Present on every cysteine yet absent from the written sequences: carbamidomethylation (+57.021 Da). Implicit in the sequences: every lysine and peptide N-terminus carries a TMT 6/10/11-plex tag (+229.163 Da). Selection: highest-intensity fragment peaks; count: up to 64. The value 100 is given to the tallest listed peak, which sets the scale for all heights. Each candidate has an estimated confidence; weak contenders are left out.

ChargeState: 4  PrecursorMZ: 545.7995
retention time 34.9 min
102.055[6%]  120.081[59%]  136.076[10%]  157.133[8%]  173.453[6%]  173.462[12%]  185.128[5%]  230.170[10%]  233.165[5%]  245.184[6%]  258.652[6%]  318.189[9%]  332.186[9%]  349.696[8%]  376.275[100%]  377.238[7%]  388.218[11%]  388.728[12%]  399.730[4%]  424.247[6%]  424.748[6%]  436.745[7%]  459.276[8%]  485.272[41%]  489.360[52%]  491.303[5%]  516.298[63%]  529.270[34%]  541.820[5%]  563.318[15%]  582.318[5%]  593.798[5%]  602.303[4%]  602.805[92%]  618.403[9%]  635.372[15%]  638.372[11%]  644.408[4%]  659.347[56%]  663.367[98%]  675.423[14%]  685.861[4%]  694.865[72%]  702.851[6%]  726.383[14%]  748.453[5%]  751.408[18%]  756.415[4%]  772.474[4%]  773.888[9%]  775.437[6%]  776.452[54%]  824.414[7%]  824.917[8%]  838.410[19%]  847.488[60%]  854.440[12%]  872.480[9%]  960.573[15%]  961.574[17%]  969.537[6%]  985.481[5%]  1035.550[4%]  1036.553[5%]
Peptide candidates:
1. FWYQMILPPHFDK (0.99)
Calculated monoisotopic mass: 2179.1694 Da
Error: -0.2 ppm
Explained intensity: 27%
Protein match: Dipeptidyl peptidase 4 (DPP4, P27487)
Position in protein: 524-536
Protein's organism: Homo sapiens
Precursor neutral mass: 2179.169 Da
Order not shown by the fragments: none
Marked peaks:
102.055[6%](unassigned)  120.081[59%](Imm-F)  136.076[10%](Imm-Y)  157.133[8%](unassigned)  173.453[6%](unassigned)  173.462[12%](unassigned)  185.128[5%](unassigned)  230.170[10%](intact tag)  233.165[5%](unassigned)  245.184[6%](unassigned)  258.652[6%](unassigned)  318.189[9%](unassigned)  332.186[9%](unassigned)  349.696[8%](unassigned)  376.275[100%](y1)  377.238[7%](b1)  388.218[11%](y4++)  388.728[12%](unassigned)  399.730[4%](unassigned)  424.247[6%](unassigned)  424.748[6%](unassigned)  436.745[7%](y5++)  459.276[8%](unassigned)  485.272[41%](y6++)  489.360[52%](unassigned)  491.303[5%](y2)  516.298[63%](unassigned)  529.270[34%](unassigned)  541.820[5%](unassigned)  563.318[15%](b2)  582.318[5%](unassigned)  593.798[5%](unassigned)  602.303[4%](unassigned)  602.805[92%](unassigned)  618.403[9%](unassigned)  635.372[15%](unassigned)  638.372[11%](y3)  644.408[4%](unassigned)  659.347[56%](unassigned)  663.367[98%](unassigned)  675.423[14%](unassigned)  685.861[4%](unassigned)  694.865[72%](unassigned)  702.851[6%](unassigned)  726.383[14%](b3)  748.453[5%](unassigned)  751.408[18%](unassigned)  756.415[4%](unassigned)  772.474[4%](unassigned)  773.888[9%](unassigned)  775.437[6%](y4)  776.452[54%](unassigned)  824.414[7%](unassigned)  824.917[8%](unassigned)  838.410[19%](unassigned)  847.488[60%](unassigned)  854.440[12%](b4)  872.480[9%](y5)  960.573[15%](unassigned)  961.574[17%](unassigned)  969.537[6%](y6)  985.481[5%](b5)  1035.550[4%](unassigned)  1036.553[5%](unassigned)

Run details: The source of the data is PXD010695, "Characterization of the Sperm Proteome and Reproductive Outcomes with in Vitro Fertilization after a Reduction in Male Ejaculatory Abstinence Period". Species of origin: Homo sapiens. The study asks why semen from a short ejaculatory abstinence gives better sperm quality and IVF outcomes. Normal men gave a semen sample after 3–7 days of abstinence and a second one after 1–3 hours, and sperm proteomes and protein lysine modifications were compared between the two abstinence periods. Sample details: material: sperm from semen; clinical group: normal. Digestion enzyme: trypsin. Mass spectrometer: Orbitrap Fusion. Fragmentation method: HCD.